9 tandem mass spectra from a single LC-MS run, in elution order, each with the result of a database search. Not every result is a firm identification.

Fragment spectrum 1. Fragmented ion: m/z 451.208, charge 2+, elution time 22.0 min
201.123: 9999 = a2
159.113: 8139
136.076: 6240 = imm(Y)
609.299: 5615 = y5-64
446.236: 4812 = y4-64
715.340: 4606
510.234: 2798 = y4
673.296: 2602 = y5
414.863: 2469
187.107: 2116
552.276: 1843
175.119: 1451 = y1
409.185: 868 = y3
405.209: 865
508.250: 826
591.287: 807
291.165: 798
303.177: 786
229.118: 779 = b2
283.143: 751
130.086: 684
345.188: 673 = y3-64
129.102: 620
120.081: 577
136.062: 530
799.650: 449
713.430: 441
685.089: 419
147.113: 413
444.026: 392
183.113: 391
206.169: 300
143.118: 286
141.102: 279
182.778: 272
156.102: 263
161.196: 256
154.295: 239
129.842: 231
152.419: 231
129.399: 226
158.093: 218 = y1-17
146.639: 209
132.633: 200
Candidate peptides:
- DLYTSM[Oxidation]R [0.70]

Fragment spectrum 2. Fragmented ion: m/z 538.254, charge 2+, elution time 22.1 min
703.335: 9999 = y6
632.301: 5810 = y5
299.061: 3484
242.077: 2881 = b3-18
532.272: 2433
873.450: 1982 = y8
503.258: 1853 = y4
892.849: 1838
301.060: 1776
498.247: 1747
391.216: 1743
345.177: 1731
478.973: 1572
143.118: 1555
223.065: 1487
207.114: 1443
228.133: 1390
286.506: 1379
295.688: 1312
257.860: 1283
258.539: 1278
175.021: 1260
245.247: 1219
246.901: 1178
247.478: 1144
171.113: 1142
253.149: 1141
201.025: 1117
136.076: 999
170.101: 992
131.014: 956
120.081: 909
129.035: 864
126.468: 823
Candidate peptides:
- DSGLAEAEQR [0.90]
Calculated mass: 1074.4942 Da
Matched intensity: 35%
Protein match: Uncharacterized protein (THSYN_09880, A0A2K8U6L2)

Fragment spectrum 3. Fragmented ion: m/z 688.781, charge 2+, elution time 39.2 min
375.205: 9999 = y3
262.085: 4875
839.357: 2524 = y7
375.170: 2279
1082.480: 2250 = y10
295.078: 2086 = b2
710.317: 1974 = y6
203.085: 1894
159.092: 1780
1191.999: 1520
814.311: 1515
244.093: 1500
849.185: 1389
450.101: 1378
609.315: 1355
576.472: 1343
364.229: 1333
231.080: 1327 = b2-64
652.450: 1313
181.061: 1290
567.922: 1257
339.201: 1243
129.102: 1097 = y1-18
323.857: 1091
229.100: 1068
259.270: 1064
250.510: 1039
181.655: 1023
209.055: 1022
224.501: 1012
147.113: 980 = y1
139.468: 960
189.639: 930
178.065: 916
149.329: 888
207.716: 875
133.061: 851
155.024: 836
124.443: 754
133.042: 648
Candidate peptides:
- M[Oxidation]M[Oxidation]SGVEGYDPMK [0.90]
Calculated mass: 1375.5458 Da
Matched intensity: 34%
Protein match: Uncharacterized protein (THSYN_25800, A0A2K8UEK3)

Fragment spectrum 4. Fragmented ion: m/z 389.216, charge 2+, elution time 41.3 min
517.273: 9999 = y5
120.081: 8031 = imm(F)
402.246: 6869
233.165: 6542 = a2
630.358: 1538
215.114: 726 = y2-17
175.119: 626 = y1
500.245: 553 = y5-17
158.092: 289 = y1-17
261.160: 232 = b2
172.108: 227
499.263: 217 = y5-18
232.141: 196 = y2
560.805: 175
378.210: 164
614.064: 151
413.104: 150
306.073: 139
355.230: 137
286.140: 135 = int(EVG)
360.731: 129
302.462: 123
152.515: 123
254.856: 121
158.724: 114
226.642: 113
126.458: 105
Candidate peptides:
- LFEVGGR [0.30]

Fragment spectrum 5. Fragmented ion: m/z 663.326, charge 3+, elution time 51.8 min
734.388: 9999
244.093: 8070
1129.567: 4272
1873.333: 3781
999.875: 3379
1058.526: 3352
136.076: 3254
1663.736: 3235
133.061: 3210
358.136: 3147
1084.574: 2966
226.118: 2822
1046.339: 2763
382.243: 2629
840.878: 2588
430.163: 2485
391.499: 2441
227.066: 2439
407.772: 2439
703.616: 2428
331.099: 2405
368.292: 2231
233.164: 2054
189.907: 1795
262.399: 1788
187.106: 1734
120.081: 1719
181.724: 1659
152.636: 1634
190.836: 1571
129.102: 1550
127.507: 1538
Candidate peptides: no reliable match

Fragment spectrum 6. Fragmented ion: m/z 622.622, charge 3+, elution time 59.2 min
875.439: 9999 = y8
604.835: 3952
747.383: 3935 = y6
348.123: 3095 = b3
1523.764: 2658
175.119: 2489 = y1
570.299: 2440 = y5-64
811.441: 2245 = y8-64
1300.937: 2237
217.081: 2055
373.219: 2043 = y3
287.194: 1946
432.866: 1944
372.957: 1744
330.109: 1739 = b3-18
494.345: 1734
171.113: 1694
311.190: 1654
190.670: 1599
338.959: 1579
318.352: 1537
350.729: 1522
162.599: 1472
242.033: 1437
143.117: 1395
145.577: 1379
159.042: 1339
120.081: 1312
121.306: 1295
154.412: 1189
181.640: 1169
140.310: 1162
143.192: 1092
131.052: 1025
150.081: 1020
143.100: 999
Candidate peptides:
- MSEMVDGQLGALNM[Oxidation]PTR [0.90]
Calculated mass: 1864.8481 Da
Matched intensity: 38%
Protein match: Poly(3-hydroxyalkanoate) polymerase subunit PhaE (THSYN_06905, A0A2K8UGH2)

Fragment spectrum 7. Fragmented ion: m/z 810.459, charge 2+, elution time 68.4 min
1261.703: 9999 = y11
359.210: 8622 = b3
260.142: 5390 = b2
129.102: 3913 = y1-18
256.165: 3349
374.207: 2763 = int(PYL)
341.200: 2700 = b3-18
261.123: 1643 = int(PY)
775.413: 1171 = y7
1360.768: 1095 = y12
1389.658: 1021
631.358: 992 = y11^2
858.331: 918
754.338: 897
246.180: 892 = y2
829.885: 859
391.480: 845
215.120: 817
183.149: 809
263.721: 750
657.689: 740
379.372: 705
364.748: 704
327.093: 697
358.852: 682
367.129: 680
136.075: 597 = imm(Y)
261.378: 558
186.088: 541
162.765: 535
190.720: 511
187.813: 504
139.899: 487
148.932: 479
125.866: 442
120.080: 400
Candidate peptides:
- MKVPYLLADETIVK [0.90]
Calculated mass: 1618.9004 Da
Matched intensity: 68%
Protein match: Light-harvesting protein (THSYN_30995, A0A2K8UII6)

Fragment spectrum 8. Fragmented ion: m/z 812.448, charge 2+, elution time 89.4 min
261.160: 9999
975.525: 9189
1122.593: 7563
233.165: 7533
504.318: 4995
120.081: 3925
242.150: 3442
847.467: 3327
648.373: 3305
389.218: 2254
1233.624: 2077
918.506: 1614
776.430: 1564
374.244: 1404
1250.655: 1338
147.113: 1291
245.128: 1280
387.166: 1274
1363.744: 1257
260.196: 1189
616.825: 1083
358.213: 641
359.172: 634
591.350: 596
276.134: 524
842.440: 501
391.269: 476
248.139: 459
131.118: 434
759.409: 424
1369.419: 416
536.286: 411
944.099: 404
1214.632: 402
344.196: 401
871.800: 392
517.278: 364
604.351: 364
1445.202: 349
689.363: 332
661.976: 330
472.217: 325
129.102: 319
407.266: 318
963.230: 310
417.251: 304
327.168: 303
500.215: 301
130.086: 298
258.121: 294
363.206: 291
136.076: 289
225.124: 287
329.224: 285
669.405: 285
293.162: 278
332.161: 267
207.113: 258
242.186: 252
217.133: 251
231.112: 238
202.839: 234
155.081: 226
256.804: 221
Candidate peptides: unidentified

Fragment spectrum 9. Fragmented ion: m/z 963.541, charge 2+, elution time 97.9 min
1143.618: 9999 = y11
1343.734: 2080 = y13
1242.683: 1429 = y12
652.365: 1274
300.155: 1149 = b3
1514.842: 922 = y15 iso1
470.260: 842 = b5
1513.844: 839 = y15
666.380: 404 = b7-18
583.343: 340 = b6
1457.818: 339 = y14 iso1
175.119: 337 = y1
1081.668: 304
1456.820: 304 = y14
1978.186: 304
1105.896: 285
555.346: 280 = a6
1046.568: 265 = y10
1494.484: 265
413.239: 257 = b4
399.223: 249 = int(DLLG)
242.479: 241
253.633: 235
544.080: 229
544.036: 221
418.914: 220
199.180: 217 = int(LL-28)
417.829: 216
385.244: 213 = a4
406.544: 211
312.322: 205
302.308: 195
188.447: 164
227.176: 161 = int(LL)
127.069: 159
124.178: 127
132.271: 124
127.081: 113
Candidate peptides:
- ADLLGLTVPEMTALVGGLR [0.90]
Calculated mass: 1925.0656 Da
Matched intensity: 80%
Protein match: Catalase-peroxidase (katG, A0A2K8U2Z3)

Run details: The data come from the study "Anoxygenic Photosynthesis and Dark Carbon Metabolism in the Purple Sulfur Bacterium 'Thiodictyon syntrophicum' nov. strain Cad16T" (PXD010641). The origin of the sample is Candidatus Thiodictyon syntrophicum str. Cad16. Purple sulfur bacterium str. Cad16T cultures were incubated in dialysis bags in the Lake Cadagno chemocline for three months. Samples were taken during day (light) and night (dark) to compare the proteome by label-free quantitative proteomics. The sample: strain: Cad16T; genome: GCA_002813775.1; material: cells from in situ dialysis bag culture; medium: autotrophic Pfennig's medium II; setting: Lake Cadagno chemocline, in situ. For digestion, trypsin was used. Fragmentation by HCD; spectra measured on Q Exactive.